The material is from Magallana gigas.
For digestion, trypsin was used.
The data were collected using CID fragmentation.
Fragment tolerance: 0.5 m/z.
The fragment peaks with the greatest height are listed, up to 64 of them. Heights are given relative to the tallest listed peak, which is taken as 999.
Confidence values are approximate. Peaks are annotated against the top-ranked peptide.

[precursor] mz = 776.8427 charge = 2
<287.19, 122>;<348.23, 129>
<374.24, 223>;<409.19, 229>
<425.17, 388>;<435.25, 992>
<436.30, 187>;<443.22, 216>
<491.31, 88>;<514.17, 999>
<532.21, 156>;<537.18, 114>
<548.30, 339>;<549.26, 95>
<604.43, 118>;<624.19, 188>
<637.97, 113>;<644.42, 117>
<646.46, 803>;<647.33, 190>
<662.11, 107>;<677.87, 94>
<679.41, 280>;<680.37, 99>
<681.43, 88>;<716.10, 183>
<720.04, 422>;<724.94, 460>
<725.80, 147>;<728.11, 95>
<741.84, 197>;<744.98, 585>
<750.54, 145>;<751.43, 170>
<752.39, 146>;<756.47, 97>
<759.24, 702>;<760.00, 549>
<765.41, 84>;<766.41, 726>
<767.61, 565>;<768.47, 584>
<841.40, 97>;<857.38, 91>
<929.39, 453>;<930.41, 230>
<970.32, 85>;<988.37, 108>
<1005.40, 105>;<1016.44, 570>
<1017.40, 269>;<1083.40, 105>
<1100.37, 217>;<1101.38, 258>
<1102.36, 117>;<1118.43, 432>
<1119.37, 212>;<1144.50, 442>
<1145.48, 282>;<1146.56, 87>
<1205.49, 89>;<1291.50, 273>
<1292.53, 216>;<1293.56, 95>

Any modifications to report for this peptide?
Yes. What should be reported: oxidation on M3.

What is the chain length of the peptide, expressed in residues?
A total of 13 residues.

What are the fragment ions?
348.23 -> y3; 409.19 -> b3; 435.25 -> y4; 436.30 -> y4 isotope; 537.18 -> b4; 548.30 -> y5; 549.26 -> y5 isotope; 624.19 -> b5; 646.46 -> y11++; 679.41 -> y6; 680.37 -> y6 isotope; 720.04 -> y12++; 766.41 -> y7; 857.38 -> b7-NH3; 929.39 -> y8; 930.41 -> y8 isotope; 988.37 -> b8-NH3; 1005.40 -> b8; 1016.44 -> y9; 1017.40 -> y9 isotope; 1100.37 -> b9-H2O; 1101.38 -> b9-NH3; 1102.36 -> b9-NH3 isotope; 1118.43 -> b9; 1119.37 -> b9 isotope; 1144.50 -> y10; 1145.48 -> y10 isotope; 1205.49 -> b10; 1291.50 -> y11

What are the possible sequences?
* NFM[+15.9949]QSYSMISSNK [firm]

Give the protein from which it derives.
Ig-like domain-containing protein (A0A8W8HRY9), residues 236 to 248 (other genes whose proteins hold it: 1).